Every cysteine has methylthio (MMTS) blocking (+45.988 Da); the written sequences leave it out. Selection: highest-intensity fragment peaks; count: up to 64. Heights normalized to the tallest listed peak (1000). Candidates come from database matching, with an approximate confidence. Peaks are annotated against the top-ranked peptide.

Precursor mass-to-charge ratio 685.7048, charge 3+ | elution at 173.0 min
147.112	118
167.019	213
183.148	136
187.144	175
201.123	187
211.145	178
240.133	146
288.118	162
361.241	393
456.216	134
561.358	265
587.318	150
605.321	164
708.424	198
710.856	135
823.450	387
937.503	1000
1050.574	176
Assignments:
ion	m/z
y(1) +K	147.112
y(3) +TL	361.241
y(5) +SL	561.358
y(6) +F	708.424
y(7) +D	823.450
y(8) +N	937.503
y(9) +L	1050.574
b(2) +VT	201.123
b(6)	605.321
b(3)-H2O	240.133
b(6)-H2O	587.318
int(TDA)	288.118
Rank 1: VTGISFITDALNDFSLTLK, very strong
Mods: none
Formula: C94H151N21O30
Monoisotopic mass: 2054.0936 Da
Intensity explained: 78%
Bond coverage: 9 of 18
Protein match: rRNA biogenesis protein RRP5 (RRP5, Q05022)
Residues: 1111-1129
Species: Saccharomyces cerevisiae

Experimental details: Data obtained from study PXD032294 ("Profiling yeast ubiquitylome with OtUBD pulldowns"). The sample was sourced from Saccharomyces cerevisiae. The sample: material: whole cell lysate, affinity pulldown eluate; medium: YPD; time: mid-exponential phase. Enzyme: trypsin. Acquired on Q Exactive.